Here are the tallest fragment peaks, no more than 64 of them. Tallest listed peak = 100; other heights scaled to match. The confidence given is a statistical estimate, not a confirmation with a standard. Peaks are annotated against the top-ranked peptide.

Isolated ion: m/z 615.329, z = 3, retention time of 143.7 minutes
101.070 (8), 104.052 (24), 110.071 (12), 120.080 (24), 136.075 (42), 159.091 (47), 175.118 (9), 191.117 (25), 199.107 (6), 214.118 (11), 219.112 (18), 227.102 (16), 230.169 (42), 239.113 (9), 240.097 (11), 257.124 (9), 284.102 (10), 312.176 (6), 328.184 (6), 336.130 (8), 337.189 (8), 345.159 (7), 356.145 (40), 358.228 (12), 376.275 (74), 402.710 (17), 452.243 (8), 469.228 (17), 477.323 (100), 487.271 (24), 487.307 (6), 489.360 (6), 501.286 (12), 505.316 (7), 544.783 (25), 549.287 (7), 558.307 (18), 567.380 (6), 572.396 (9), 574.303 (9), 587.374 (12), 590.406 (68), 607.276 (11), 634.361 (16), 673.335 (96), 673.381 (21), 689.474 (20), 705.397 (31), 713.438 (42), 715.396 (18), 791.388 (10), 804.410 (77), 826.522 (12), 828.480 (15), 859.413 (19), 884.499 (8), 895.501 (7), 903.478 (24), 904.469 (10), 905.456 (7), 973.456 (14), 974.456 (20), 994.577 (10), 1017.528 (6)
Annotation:
* 104.052 = immonium M
* 120.080 = immonium F
* 136.075 = immonium Y
* 191.117 = a2
* 219.112 = b2
* 230.169 = tag ion
* 356.145 = internal PEE
* 376.275 = y1
* 469.228 = internal PEEI
* 477.323 = y2
* 572.396 = y3-H2O
* 590.406 = y3
* 689.474 = y4
* 994.577 = y7
Rank 1: AFYPEEISSMVLTK(+229.16)
Confidence: 0.90
PTMs: a TMT 6/10/11-plex tag on K14
Formula: C82[13C]4H135N16[15N]O25S
Monoisotopic mass: 1842.9640 Da
Share of listed intensity explained: 39%
Bond coverage: 6 of 13
Precursor neutral mass: 1842.965 Da

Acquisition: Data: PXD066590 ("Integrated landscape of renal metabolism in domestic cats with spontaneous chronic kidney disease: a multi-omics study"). The sample is from Felis catus. Sample details: material: kidney cortex. Protein digestion was performed with trypsin. Measured on Orbitrap Fusion Lumos.